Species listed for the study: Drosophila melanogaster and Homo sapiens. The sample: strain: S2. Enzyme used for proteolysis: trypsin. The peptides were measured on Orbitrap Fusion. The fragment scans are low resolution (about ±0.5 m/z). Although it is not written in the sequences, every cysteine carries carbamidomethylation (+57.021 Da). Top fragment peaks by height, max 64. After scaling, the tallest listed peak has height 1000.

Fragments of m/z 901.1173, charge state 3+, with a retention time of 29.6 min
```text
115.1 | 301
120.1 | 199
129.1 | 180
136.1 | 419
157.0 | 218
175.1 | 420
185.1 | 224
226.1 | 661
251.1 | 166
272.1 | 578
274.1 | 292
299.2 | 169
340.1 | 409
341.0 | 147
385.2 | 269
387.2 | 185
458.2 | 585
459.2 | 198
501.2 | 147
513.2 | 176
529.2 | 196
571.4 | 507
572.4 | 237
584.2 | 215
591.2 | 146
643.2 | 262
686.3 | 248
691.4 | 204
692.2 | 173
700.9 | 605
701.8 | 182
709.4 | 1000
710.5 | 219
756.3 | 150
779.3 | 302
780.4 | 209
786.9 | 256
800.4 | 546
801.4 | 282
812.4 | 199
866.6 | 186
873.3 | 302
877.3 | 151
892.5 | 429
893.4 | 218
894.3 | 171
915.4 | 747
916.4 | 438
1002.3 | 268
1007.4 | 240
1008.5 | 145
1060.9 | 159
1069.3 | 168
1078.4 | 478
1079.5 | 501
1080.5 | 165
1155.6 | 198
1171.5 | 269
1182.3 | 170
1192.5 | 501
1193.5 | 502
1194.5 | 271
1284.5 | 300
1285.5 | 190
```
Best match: IANMVLHIDYNPQNYDNDIAIVR
Match confidence: near certain, 99%
Mods: none; Chemical formula: C119H185N33O37S; Monoisotopic mass: 2700.3330 Da; Share of listed intensity explained: 54%; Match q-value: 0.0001; Source protein: Phenoloxidase-activating factor 2 (Dmel\CG9372, Q9VW19); Order not shown by the fragments: I1-A2, M4-V5, L6-H7, Y10-N11
Assignments: 136.1 -> imm. Y | 157.0 -> a2 or y1-H2O | 175.1 -> y1 | 185.1 -> b2 | 274.1 -> y2 | 299.2 -> b3 | 387.2 -> y3 | 458.2 -> y4 | 459.2 -> y4 M+1 | 501.2 -> a5 | 529.2 -> b5 | 571.4 -> y5 | 572.4 -> y5 M+1 | 643.2 -> b11 2+ | 686.3 -> y6 | 691.4 -> b12 2+ | 709.4 -> y12 2+ | 779.3 -> b7 | 800.4 -> y7 | 801.4 -> y7 M+1 | 812.4 -> b14 2+ | 892.5 -> b8 | 893.4 -> b8 M+1 | 915.4 -> y8 | 916.4 -> y8 M+1 | 1007.4 -> b9 | 1078.4 -> y9 | 1192.5 -> y10 | 1284.5 -> b11 | 1285.5 -> b11 M+1